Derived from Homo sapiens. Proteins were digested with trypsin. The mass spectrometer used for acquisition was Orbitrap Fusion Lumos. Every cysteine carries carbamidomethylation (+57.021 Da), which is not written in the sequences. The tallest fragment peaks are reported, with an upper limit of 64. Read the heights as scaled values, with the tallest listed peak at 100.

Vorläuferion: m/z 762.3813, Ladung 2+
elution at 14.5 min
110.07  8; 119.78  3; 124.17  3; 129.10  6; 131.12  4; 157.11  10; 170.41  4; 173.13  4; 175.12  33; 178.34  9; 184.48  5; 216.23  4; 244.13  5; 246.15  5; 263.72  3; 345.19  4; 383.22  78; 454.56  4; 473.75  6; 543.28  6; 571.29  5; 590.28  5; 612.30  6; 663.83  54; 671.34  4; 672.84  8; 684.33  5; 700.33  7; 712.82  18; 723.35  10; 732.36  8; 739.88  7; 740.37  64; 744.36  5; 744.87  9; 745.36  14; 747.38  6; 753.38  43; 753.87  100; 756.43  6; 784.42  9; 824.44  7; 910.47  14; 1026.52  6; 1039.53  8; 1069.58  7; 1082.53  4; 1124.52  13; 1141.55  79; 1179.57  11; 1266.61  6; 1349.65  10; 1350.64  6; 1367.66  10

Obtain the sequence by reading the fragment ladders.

Precursor m/z 762.3813, charge 2+, neutral mass 1522.748 Da.

y-ion ladder, read starting at the C-terminus, from H2O plus a proton (19.018):
y1 175.12: +156.10 = R
y2 246.15: +71.03 = A
y3 383.22: +137.07 = H
y? 824.44: +441.22 = a gap, left open
y? 1082.53: +258.09 = maybe E + E
y? 1179.57: +97.04 = P
y? 1266.61: +87.04 = S
y? 1367.66: +101.05 = T
What remains between the final y ion and the whole peptide (MH+)? 156.10 = R

With a proton (1.007) as the starting point, the b ladder from the N-terminus reads:
b? 345.19: +344.18 = a gap, left open
b? 571.29: +226.10 = possibly E + P
b? 700.33: +129.04 = E
b? 1026.52: +326.19 = a gap, left open
b? 1141.55: +115.03 = D
b? 1349.65: +208.10 = possibly A + H
Gap between the last b ion and the whole peptide (MH+, less water): 156.09 = R

From b 571.29, y 1082.53 and the neutral mass: 129.06 = E

That gives RTSPEE[326.19]DHAR; these steps do not settle the rest.

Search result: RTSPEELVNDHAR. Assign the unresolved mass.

- LVN: calculated 326.195, observed 326.19
The peptide's calculated mass is 1522.749 Da.

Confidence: 99%
Fragment assignments:
110.07 H immonium
157.11 y1-H2O
175.12 y1
246.15 y2
345.19 b3
383.22 y3
571.29 b5
590.28 y10^2+
684.33 y12^2+
700.33 b6
753.38 precursor-H2O^2+
753.87 precursor-NH3^2+
824.44 y7
1026.52 b9
1082.53 y9
1124.52 b10-NH3
1141.55 b10
1179.57 y10
1266.61 y11
1349.65 b12
1350.64 y12-NH3
1367.66 y12